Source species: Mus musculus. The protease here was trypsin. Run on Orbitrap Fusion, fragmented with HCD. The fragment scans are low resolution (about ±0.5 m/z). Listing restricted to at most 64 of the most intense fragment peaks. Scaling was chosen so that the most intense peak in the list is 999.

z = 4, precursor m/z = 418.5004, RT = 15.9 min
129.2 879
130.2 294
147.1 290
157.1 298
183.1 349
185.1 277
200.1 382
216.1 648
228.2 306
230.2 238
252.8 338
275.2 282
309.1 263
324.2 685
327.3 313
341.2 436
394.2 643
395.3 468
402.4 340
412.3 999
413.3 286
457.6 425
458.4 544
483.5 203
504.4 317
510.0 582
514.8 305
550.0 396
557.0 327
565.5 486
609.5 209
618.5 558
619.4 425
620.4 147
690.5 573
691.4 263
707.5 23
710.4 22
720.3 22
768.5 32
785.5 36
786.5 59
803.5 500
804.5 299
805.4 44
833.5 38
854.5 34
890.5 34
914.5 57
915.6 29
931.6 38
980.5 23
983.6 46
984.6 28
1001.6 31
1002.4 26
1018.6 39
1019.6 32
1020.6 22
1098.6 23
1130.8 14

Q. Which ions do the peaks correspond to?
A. 412.3 = b4; 129.2 = y1-H2O; 324.2 = b3-NH3; 394.2 = b4-H2O; 510.0 = y9++; 690.5 = y6; 803.5 = y7; 341.2 = b3; 619.4 = y5; 200.1 = a2; 402.4 = y7++; 252.8 = y4++; 504.4 = y4; 228.2 = b2; 804.5 = y7 isotope; 147.1 = y1; 413.3 = b4 isotope; 275.2 = y2; 691.4 = y6 isotope; 620.4 = y5 isotope; 786.5 = y7-NH3; 914.5 = y8-NH3; 1018.6 = y9; 931.6 = y8; 785.5 = y7-H2O; 1019.6 = y9 isotope; 1001.6 = y9-NH3; 915.6 = y8-NH3 isotope

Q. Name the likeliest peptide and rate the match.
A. QVLALQSQLADTKKK
Reliability: 0.99

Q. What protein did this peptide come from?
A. Myosin-10 (Myh10, Q61879), residues 1365 to 1379.

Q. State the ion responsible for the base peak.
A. It is b4 at m/z 412.3: the first 4 residues (QVLA), charge 1+.

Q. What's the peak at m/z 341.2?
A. m/z 341.2 is due to b3, that is, the first 3 residues (QVL), charge 1+.

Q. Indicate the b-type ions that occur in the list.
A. b2, b3 and b4.